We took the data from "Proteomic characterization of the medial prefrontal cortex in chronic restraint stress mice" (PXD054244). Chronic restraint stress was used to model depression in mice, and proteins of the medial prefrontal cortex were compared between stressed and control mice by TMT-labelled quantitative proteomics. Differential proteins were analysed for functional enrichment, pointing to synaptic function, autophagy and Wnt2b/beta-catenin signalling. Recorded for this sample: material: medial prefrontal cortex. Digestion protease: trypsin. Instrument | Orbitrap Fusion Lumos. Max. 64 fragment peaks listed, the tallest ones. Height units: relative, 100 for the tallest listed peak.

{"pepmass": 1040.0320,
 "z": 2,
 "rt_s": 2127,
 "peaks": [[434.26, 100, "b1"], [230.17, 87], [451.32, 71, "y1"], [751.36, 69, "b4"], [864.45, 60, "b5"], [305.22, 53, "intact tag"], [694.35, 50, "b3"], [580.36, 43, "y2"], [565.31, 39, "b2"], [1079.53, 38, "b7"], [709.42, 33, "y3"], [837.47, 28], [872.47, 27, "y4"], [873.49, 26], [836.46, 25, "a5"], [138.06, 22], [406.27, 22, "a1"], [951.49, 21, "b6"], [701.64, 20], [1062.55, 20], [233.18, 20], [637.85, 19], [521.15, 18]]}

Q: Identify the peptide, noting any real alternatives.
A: [TMTpro]-EMEGLSQQYEEK[TMTpro] (0.99)